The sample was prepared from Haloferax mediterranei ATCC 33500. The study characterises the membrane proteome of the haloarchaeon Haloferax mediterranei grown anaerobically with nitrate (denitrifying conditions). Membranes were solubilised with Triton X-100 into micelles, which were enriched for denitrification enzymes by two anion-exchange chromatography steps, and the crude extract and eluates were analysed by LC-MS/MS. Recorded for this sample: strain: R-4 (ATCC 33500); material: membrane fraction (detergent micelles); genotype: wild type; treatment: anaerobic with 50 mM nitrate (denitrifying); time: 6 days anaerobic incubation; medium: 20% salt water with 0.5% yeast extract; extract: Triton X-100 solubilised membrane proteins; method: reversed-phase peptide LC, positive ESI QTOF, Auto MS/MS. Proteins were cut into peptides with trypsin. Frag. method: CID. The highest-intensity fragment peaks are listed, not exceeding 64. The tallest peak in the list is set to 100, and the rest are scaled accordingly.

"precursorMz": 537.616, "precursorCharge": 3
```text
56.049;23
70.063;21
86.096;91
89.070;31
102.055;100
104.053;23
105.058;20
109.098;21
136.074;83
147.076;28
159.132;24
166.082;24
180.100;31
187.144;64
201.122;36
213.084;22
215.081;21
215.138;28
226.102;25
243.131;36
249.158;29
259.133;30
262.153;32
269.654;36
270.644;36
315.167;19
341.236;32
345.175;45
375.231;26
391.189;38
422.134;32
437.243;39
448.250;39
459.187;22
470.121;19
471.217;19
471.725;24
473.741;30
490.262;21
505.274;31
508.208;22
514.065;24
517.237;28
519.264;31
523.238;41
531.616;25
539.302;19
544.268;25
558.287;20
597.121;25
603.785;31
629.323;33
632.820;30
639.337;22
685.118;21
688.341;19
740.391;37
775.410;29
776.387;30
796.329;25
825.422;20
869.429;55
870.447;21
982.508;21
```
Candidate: ITGGQTAIETTYVTR
Certainty: near certain, 99%
Molecular formula: C69H115N19O25
Monoisotopic mass: 1609.8312 Da
Intensity explained: 34%
Bond coverage: 8 of 14
Measured neutral mass: 1609.826 Da
Order not shown by the fragments: I1-T2, G3-T6, V13-R15
Ion assignments: imm(L/I) 86.096, imm(E) 102.055, imm(Y) 136.074, a(2) 187.144, b(2) 215.138, y(4)++ 269.654, y(3) 375.231, parent-H2O+++ 531.616, b(6) 558.287, b(7) 629.323, y(11)-H2O++ 632.820, y(5) 639.337, y(6) 740.391, y(7) 869.429, y(8) 982.508